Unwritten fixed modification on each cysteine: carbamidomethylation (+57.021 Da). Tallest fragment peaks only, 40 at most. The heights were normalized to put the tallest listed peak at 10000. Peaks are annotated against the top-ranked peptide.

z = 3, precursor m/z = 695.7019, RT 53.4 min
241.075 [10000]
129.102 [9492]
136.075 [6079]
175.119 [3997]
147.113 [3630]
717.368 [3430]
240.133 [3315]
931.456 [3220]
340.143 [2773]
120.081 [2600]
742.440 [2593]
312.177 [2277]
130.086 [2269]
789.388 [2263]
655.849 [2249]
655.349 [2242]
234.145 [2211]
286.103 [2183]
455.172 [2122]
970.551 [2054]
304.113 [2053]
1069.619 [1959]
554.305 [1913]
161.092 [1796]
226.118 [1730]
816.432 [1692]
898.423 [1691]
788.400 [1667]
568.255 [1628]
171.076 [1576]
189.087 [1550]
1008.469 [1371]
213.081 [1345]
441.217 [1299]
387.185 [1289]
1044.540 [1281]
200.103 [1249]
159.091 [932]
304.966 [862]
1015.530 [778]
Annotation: 175.12 is y1 | 312.18 is y2 | 441.22 is y3 | 554.31 is y4 | 717.37 is y5 | 816.43 is y6 | 931.46 is y7 | 1044.54 is y8 | 387.19 is b3 | 240.13 is b2-H2O | 136.08 is imm. Y
Suggested sequence: EKEVVNKDVLDVYIEHR
Confidence: secure
Calculated monoisotopic mass: 2084.0902 Da
Precursor error: -3.0 ppm
Intensity explained: 30%
Bonds covered: 9 of 16
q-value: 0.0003
From protein: DNA replication licensing factor MCM7 (Mcm7, Q61881)
Species: Mus musculus
Precursor neutral mass: 2084.084 Da
Residues whose order the peaks leave open: E1-E3, V4-V9

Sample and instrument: The biological material was derived from Mus musculus. Sample conditions: material: male germ cells; fraction: fraction 2. Proteolytic enzyme: trypsin. Instrument: Q Exactive HF; fragmentation: HCD.